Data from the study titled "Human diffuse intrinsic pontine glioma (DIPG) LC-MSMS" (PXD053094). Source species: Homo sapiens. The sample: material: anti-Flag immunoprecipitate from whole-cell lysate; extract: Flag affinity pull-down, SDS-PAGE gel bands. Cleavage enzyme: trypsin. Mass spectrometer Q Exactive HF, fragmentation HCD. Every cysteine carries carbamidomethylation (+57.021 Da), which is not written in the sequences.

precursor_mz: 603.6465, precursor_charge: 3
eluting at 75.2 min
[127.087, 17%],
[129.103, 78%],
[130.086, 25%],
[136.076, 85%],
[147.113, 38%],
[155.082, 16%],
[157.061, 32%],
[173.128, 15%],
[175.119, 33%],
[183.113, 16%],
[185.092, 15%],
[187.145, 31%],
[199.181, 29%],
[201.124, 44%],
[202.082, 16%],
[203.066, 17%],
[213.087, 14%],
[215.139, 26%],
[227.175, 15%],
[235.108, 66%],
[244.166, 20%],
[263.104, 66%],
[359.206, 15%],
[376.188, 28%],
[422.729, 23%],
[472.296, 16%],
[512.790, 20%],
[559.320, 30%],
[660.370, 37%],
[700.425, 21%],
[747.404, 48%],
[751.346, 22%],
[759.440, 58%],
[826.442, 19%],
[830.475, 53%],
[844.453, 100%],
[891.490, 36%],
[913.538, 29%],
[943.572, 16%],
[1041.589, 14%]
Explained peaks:
  127.087 a2
  136.076 Y immonium
  155.082 b2
  175.119 y1
  359.206 y3
  422.729 y8^2+
  472.296 y4
  559.320 y5
  660.370 y6
  747.404 y7
  751.346 b7
  826.442 y8-18
  844.453 y8
Interpretation: GPASQFYITPSTSLSPR
Certainty: very high, 99%
Chemical formula: C81H125N21O26 | Mass error: +4.0 ppm | Explained intensity: 35% | Cleavages seen: 9 of 16 | Protein's organism: Homo sapiens | Measured neutral mass: 1807.918 Da